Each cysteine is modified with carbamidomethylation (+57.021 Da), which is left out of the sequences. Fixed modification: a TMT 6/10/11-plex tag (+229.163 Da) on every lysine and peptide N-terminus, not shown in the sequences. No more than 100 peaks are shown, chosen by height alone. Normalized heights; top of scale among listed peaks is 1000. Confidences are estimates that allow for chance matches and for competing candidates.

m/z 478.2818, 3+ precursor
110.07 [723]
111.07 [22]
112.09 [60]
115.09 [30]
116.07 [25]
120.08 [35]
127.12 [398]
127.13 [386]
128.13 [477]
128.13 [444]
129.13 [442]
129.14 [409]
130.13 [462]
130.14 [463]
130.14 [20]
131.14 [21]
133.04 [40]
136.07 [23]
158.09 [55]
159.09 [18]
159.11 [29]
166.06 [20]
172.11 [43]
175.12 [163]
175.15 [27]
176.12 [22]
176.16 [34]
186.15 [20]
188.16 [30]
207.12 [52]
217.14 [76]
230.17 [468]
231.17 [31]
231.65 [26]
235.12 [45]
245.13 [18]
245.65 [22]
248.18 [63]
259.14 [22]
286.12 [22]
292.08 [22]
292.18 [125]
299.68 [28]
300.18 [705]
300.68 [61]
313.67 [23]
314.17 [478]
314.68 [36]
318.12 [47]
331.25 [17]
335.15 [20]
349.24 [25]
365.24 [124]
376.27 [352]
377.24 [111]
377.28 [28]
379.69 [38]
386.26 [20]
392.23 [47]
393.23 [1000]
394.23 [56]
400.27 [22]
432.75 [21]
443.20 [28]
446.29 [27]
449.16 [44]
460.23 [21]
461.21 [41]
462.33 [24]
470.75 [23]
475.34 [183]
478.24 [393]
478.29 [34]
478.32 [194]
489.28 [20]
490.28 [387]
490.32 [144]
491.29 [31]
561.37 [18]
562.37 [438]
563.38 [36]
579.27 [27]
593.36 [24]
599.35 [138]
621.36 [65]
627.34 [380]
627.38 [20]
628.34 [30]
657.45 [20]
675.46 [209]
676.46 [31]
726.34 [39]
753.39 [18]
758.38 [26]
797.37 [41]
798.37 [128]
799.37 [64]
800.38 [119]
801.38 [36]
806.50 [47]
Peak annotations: 110.07 -> imm(H) | 111.07 -> imm(H) 13C | 127.12 -> reporter ion | 127.13 -> reporter ion | 128.13 -> reporter ion | 128.13 -> reporter ion | 129.13 -> reporter ion | 129.14 -> reporter ion | 130.13 -> reporter ion | 130.14 -> reporter ion | 130.14 -> reporter ion | 131.14 -> reporter ion | 136.07 -> imm(Y) | 207.12 -> int PH-CO | 217.14 -> int ML-CO | 230.17 -> intact tag | 231.17 -> intact tag 13C | 235.12 -> int PH | 245.13 -> int ML | 314.17 -> b3^2 | 314.68 -> b3^2 13C | 365.24 -> a1 | 376.27 -> y1 | 377.28 -> y1 13C | 379.69 -> b4^2 | 393.23 -> b1 | 394.23 -> b1 13C | 470.75 -> b6-H2O^2 | 475.34 -> y2 | 490.28 -> b2 | 491.29 -> b2 13C | 562.37 -> y3 | 563.38 -> y3 13C | 599.35 -> a3 | 627.34 -> b3 | 628.34 -> b3 13C | 657.45 -> y4-H2O | 675.46 -> y4 | 676.46 -> y4 13C | 758.38 -> b4 | 806.50 -> y5
Candidate sequences:
- YPHMLSVK: near certain, 99%
PTMs: only the fixed ones | Molecular formula: C61[13C]8H111N13[15N]2O15S | Calculated mass: 1431.8314 Da | Bonds covered: 7 of 7 | Neutral mass: 1431.824 Da | Order taken from the database: none

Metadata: Digest: trypsin. Peptide fragmentation: HCD.